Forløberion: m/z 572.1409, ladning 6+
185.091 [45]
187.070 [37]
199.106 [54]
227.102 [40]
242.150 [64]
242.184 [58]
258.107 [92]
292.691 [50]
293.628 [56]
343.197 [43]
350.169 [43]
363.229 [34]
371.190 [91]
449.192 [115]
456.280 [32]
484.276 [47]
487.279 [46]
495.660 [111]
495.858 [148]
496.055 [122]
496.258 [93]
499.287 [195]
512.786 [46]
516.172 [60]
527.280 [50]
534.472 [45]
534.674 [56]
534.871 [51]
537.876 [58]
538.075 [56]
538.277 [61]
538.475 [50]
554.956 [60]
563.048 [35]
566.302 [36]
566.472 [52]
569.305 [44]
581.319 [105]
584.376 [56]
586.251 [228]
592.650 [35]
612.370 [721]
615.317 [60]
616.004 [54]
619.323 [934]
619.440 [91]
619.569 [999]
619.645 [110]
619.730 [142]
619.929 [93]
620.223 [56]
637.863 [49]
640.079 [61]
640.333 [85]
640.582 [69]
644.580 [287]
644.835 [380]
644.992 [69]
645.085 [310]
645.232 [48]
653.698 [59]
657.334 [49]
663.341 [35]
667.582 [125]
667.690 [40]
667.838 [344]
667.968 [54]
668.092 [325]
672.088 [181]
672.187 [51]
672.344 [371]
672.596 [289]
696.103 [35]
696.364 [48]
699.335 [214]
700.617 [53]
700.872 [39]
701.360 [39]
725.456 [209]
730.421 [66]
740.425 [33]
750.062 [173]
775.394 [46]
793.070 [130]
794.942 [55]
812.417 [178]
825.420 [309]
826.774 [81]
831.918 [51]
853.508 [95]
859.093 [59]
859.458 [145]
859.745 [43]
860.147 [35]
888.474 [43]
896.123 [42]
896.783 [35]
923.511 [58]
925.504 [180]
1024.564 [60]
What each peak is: 449.192 -> y3 +NC[+57.0215]R; 586.251 -> y4 +H; 293.628 -> y4 2+; 699.335 -> y5 +L; 350.169 -> y5 2+; 812.417 -> y6 +I; 925.504 -> y7 +L; 1024.564 -> y8 +V; 512.786 -> y8 2+; 581.319 -> y9 2+ +H; 637.863 -> y10 2+ +I; 730.421 -> y12 2+ +GK; 487.279 -> y12 3+; 794.942 -> y13 2+ +E; 859.458 -> y14 2+ +E; 923.511 -> y15 2+ +K; 616.004 -> y15 3+; 653.698 -> y16 3+ +I; 750.062 -> y18 3+ +C[+57.0215]E; 793.070 -> y19 3+ +E; 825.420 -> y20 3+ +P; 859.093 -> y21 3+ +T; 242.184 -> b2 +LK; 499.287 -> b5 +GEA; 612.370 -> b6 +L; 725.456 -> b7 +L; 363.229 -> b7 2+; 853.508 -> b8 +Q; 584.376 -> a6; 569.305 -> precursor-NH3 6+; 258.107 -> int. GEA; 343.197 -> int. LQT; 371.190 -> int. GEAL; 456.280 -> int. LLQT; 516.172 -> int. PEC[+57.0215]E
Interpretation: LKGEALLQTPEC[+57.0215]EIKEEGKIHVLILHNC[+57.0215]R (99%)
Modifications: carbamidomethylation on C12 and carbamidomethylation on C28 | Chemical formula: C149H251N43O45S2 | Matched intensity: 35% | Bonds covered: 21 of 28 | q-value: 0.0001 | Protein match: Titin (Ttn, A2ASS6) | Precursor neutral mass: 3426.802 Da

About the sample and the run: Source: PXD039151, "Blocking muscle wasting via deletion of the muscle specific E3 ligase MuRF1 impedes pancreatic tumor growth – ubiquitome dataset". Taxon: Mus musculus. Proteins were subjected to digestion with trypsin. Peptides were fragmented with HCD and the spectra were recorded on Orbitrap Fusion Lumos.